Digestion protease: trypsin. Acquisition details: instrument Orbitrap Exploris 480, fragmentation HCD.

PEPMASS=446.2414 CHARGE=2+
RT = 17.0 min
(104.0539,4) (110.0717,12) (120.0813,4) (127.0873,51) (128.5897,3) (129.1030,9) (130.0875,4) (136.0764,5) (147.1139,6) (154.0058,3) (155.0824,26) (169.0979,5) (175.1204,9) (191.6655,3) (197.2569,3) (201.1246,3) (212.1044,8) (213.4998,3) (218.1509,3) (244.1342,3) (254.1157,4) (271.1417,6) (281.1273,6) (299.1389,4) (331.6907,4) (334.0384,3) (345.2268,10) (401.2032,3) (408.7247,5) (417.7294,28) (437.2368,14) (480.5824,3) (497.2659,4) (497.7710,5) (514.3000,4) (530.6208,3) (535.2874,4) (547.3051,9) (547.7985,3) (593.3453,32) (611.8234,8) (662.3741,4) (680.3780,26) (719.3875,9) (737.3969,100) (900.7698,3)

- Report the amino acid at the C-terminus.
  Arginine, symbol R.

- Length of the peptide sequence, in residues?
  9 amino acid residues.

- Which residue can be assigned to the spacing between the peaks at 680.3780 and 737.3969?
  Observed 57.0189, residue mass 57.0215, matched to glycine (G).

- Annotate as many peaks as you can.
  y1 175.1204 | y3 345.2268 | y5 593.3453 | y6 680.3780 | y7 737.3969 | y8++ 417.7294 | b2 155.0824 | b3 212.1044 | b4 299.1389 | y6-H2O++ 331.6907 | y7-H2O 719.3875 | y8-H2O++ 408.7247 | b4-H2O 281.1273 | a2 127.0873 | a4 271.1417 | p-H2O++ 437.2368 | imm F 120.0813

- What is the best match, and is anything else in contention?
  GPGSFTGIR
Confidence: highly likely, 85%
Other contenders: GPGSFTGLR - less likely, 10%
Mass alone cannot separate the I and L versions.

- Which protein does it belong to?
  tRNA (Adenosine(37)-N6)-threonylcarbamoyltransferase complex dimerization subunit type 1 TsaB (tsaB, A0A4P6I504, Solidesulfovibrio carbinolicus), residues 74 to 82; the same sequence is also encoded elsewhere (other genes: 3).

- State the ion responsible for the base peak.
  m/z 737.3969 is assigned as y7, that is, the last 7 residues (GSFTGIR), charge 1+.

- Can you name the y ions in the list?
  y1, y3, y5, y6, y7 and y8.